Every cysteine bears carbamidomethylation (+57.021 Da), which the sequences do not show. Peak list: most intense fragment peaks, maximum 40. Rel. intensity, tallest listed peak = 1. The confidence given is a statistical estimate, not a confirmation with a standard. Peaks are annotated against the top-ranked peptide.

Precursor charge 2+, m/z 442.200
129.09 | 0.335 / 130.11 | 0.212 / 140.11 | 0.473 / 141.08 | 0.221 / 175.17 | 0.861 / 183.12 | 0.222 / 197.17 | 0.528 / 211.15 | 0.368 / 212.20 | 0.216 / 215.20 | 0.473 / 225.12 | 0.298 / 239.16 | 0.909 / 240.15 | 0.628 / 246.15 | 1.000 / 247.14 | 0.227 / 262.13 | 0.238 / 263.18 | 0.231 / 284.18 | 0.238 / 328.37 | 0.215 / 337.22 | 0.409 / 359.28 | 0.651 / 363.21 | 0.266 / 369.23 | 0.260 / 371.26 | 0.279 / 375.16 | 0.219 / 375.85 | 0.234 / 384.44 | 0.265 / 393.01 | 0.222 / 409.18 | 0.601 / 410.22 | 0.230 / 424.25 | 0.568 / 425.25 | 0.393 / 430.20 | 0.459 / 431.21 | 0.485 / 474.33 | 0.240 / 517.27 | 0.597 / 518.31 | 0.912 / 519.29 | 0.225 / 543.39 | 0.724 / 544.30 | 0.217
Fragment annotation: {"175.17": "y1 +R", "246.15": "y2 +A", "359.28": "y3 +I", "474.33": "y4 +D", "543.39": "y5-H3PO4", "225.12": "b2-H2O", "215.20": "a2", "544.30": "y5-H3PO4 iso1"}
Top candidate: EIS(ph)DIAR (confidence 0.40); ELS(ph)DLAR (confidence 0.40); S(ph)LEDLAR (confidence 0.15)

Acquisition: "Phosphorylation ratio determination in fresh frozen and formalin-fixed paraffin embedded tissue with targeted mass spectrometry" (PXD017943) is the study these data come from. The sample under study is from Homo sapiens. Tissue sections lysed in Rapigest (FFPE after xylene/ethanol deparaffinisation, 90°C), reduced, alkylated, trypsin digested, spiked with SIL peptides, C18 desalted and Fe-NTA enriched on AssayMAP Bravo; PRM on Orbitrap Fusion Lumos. Conditions of this sample: material: fresh frozen brain tissue; clinical group: normal brain. For these measurements the instrument was Orbitrap Fusion Lumos. MS2 resolution: low (0.5 m/z tolerance).